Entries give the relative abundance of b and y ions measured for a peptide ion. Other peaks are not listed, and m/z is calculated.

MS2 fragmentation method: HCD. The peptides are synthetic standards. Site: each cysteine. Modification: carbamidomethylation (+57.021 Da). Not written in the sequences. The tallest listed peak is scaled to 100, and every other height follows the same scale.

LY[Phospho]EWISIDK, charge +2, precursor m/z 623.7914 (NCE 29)
* [357.121, 100] "b2"
* [890.462, 77] "y7"
* [462.256, 54] "y4"
* [1133.491, 42] "y8"
* [486.164, 37] "b3"
* [761.419, 28] "y6"
* [262.140, 24] "y2"
* [575.340, 23] "y5"
* [672.243, 22] "b4"
* [147.113, 14] "y1"
* [375.224, 8] "y3"
* [785.327, 7] "b5"

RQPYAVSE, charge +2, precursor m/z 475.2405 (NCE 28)
* [715.389, 100] "b6"
* [235.092, 84] "y2"
* [616.320, 62] "b5"
* [148.060, 29] "y1"
* [802.421, 21] "b7"
* [545.283, 10] "b4"
* [285.167, 6] "b2"
* [308.664, 6] "b5^2"
* [334.161, 4] "y3"
* [401.714, 4] "b7^2"
* [273.145, 3] "b4^2"
* [358.198, 3] "b6^2"
* [665.314, 1] "y6"

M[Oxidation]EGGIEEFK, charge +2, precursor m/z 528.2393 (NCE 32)
* [779.393, 100] "y7"
* [294.181, 72] "y2"
* [147.113, 50] "y1"
* [552.266, 40] "y4"
* [277.085, 31] "b2"
* [908.436, 22] "y8"
* [722.372, 20] "y6"
* [423.224, 16] "y3"
* [665.350, 9] "y5"
* [334.107, 6] "b3"
* [391.128, 4] "b4"

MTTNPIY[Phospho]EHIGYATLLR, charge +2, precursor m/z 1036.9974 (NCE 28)
* [813.408, 100] "y13^2"
* [793.457, 73] "y7"
* [1043.600, 34] "y9"
* [1625.809, 33] "y13"
* [1172.642, 31] "y10"
* [906.541, 28] "y8"
* [1415.672, 26] "y11"
* [870.429, 20] "y14^2"
* [920.953, 17] "y15^2"
* [175.119, 16] "y1"
* [573.372, 14] "y5"
* [1167.454, 13] "b9"
* [736.435, 11] "y6"
* [448.186, 8] "b4"
* [1280.538, 8] "b10"
* [233.095, 5] "b2"
* [502.335, 5] "y4"
* [708.340, 5] "y11^2"
* [971.477, 5] "y16^2"
* [401.287, 4] "y3"
* [658.323, 4] "b6"
* [786.334, 4] "b13^2"
* [1030.395, 4] "b8"
* [288.203, 3] "y2"